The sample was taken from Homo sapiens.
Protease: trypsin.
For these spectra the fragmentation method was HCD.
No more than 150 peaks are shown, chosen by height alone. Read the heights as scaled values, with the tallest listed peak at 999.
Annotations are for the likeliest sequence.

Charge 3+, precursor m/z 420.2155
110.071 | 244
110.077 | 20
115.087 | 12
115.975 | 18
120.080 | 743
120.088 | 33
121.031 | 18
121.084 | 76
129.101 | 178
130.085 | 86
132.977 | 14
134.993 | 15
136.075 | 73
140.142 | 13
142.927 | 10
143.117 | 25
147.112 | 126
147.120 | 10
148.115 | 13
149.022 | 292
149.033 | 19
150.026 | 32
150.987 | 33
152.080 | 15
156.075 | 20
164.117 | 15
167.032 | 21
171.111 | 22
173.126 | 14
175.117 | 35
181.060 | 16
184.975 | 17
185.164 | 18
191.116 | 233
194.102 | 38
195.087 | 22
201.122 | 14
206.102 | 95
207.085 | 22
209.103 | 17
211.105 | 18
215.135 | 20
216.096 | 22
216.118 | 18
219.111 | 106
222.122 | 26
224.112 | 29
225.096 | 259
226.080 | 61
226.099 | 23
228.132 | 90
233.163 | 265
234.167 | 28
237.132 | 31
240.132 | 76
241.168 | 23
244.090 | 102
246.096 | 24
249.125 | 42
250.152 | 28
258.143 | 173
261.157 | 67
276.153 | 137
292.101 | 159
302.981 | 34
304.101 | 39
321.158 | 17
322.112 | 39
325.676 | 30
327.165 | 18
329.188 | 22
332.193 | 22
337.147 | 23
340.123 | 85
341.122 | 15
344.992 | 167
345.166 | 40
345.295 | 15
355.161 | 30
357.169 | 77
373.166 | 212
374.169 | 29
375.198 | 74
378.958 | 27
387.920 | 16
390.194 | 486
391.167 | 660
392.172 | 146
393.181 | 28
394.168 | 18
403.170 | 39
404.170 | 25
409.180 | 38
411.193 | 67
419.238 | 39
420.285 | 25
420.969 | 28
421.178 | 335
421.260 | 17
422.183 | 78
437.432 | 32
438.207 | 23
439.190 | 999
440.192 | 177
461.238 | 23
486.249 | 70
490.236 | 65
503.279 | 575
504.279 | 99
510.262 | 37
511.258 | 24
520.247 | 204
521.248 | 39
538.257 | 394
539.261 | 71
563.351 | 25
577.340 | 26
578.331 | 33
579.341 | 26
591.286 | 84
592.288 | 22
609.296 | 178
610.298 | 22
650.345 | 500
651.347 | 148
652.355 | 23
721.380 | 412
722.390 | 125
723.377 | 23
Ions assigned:
110.071 Imm-H
120.080 Imm-F
121.084 Imm-F isotope
129.101 y1-H2O
130.085 y1-NH3
143.117 int. VA-CO
147.112 y1
148.115 y1 isotope
171.111 int. VA
191.116 int. AF-CO
207.085 b2-H2O
216.096 int. NE-CO
219.111 int. AF
225.096 b2
226.080 int. NE-H2O
226.099 b2 isotope
228.132 int. IN
233.163 int. FI-CO
234.167 int. FI-CO isotope
244.090 int. NE
258.143 y2-H2O
261.157 int. FI
276.153 y2
322.112 b3-H2O
325.676 y5 2+
332.193 int. AFI
340.123 b3
373.166 y3-NH3
374.169 y3-NH3 isotope
375.198 int. FIN
390.194 y3
411.193 a4
439.190 b4
440.192 b4 isotope
486.249 y4-NH3
503.279 y4
504.279 y4 isotope
510.262 a5
520.247 b5-H2O
521.248 b5-H2O isotope
538.257 b5
539.261 b5 isotope
591.286 b6-H2O
592.288 b6-H2O isotope
609.296 b6
610.298 b6 isotope
650.345 y5
651.347 y5 isotope
652.355 y5 2nd isotope
721.380 y6
722.390 y6 isotope
Match: HSN(+0.98)VVAFINEK
Est. probability: 99%
PTMs: deamidation on N3; Molecular formula: C56H87N15O18; Calculated mass: 1257.6354 Da; Precursor mass error: -8.5 ppm; Intensity explained: 69%; Bond coverage: 9 of 10; Species: Homo sapiens; Measured neutral mass: 1257.625 Da